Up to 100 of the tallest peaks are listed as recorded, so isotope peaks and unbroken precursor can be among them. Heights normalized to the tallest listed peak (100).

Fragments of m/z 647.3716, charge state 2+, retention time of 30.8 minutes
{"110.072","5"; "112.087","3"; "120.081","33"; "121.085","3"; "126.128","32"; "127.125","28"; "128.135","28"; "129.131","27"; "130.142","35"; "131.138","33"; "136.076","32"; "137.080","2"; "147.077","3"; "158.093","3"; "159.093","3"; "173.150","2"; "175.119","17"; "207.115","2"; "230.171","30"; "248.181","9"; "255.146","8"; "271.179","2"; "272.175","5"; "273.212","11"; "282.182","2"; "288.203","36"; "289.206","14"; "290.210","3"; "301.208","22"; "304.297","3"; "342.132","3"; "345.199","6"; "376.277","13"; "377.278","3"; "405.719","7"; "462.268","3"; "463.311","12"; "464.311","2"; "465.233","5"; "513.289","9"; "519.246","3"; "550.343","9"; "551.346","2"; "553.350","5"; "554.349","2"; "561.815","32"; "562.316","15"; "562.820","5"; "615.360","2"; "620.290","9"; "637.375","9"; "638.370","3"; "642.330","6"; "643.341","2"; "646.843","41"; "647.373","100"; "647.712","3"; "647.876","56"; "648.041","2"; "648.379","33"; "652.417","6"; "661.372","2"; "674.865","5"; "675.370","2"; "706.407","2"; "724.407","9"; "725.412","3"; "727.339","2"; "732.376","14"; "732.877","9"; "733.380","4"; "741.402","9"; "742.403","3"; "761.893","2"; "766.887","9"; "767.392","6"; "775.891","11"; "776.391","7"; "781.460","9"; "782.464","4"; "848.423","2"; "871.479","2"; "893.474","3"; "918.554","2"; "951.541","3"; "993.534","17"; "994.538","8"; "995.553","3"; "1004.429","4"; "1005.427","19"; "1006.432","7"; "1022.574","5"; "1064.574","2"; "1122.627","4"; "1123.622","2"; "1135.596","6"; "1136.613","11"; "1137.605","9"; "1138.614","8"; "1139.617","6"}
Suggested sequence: [TMT6plex]-APDEVPLAPR, 0.99
Chemical formula: C55[13C]4H97N14[15N]O17; Calculated monoisotopic mass: 1292.7291 Da; Precursor error: -0.4 ppm; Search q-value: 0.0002; Neutral mass: 1292.729 Da
Ion assignments: 175.119 y1; 272.175 y2; 553.350 y5; 652.417 y6; 781.460 y7; 993.534 y9; 301.208 b1; 513.289 b3; 642.330 b4; 741.402 b5; 951.541 b7; 1022.574 b8; 158.093 y1-NH3; 255.146 y2-NH3; 273.212 a1; 638.370 precursor-H2O²⁺; 647.373 precursor²⁺; 282.182 int. PLA; 342.132 int. PDE; 112.087 imm R-NH3; 230.171 cleaved tag; 126.128 tag reporter; 127.125 tag reporter; 128.135 tag reporter; 129.131 tag reporter; 130.142 tag reporter; 131.138 tag reporter; 554.349 y5+i; 647.876 precursor²⁺+i; 648.379 precursor²⁺+2i; 742.403 b5+i; 782.464 y7+i; 994.538 y9+i
Likely co-fragmented peptide: [TMT6plex]-K[TMT6plex]YQEDPEDSYFSSSSK[TMT6plex] [z=4] - 376.277 y1; 463.311 y2; 550.343 y3; 637.375 y4; 724.407 y5; 871.479 y6; 1122.627 b5

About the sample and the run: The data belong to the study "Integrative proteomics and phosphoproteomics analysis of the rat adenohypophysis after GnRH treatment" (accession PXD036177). The biological material was derived from Rattus norvegicus. Conditions of this sample: material: adenohypophysis; multiplexed conditions: negative control and GnRH (gonadorelin) treated. Peptides were generated by digestion with trypsin. Acquisition details: instrument Q Exactive HF, fragmentation HCD.